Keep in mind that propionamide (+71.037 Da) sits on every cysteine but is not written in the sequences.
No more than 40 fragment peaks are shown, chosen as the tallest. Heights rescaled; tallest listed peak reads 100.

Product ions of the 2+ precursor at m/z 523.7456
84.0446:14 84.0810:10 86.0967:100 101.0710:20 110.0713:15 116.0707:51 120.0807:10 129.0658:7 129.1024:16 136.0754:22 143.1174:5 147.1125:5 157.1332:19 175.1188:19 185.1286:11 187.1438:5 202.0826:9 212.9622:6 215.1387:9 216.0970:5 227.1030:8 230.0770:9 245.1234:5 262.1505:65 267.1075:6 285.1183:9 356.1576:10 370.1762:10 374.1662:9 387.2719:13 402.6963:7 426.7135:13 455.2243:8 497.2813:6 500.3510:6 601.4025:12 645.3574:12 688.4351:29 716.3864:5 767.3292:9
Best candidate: SNTAVWGSQP [0.90]
Precursor mass error: -5.9 ppm
Explained intensity: 24%
Bonds covered: 3 of 9
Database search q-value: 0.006
Taxon: Bos taurus
Measured neutral mass: 1045.477 Da
Ion assignments:
- 84.0446: imm Q-NH3
- 101.0710: imm Q
- 116.0707: y1
- 202.0826: b2
- 227.1030: y2-NH3
- 285.1183: b3-H2O
- 356.1576: b4-H2O
- 370.1762: y4-H2O
- 374.1662: b4
- 455.2243: b5-H2O
Probable second peptide in the scan: HEKEDGAISTIVLR, charge 3, m/z 523.28; its peaks: y1 175.1188, b2 267.1075, y3 387.2719, y5 601.4025, y6 688.4351, b7 767.3292

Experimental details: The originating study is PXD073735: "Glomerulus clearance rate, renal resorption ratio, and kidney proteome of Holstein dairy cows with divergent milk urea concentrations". Sample origin: Bos taurus. Conditions of this sample: strain: German Holstein; material: kidney cortex and medulla; medium: total mixed ration, 15% crude protein. Protein digestion was performed with trypsin. Instrument of acquisition: Q Exactive HF.